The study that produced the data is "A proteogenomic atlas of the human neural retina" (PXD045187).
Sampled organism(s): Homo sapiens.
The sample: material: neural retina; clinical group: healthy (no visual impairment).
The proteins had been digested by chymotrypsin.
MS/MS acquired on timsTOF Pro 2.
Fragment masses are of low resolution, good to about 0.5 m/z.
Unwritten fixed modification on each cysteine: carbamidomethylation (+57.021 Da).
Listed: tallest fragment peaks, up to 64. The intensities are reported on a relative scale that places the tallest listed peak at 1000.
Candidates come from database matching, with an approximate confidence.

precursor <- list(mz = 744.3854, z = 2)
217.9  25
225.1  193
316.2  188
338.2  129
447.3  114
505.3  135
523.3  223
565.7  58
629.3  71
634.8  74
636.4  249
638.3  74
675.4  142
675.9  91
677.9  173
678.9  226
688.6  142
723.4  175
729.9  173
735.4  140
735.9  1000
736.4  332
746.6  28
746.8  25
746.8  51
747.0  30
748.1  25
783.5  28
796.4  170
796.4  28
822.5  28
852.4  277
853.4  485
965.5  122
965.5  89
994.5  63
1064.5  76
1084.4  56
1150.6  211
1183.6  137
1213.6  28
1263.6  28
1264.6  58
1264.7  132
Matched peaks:
y8	852.4
y9 +I	965.5
y11 +GK	1150.6
y12 +I	1263.6
y13^2 +S	675.9
b2 +HS	225.1
b3 +I	338.2
b5 +GK	523.3
b6 +I	636.4
b5-H2O	505.3
b7-H2O	675.4
p-H2O^2	735.4
Candidates, best first:
* HSIGKIGGAQNRSY (strong)
Modifications: none
Intensity explained: 31%
Source protein: Macrophage migration inhibitory factor (MIF, P14174)
Species: Homo sapiens
Neutral mass: 1486.756 Da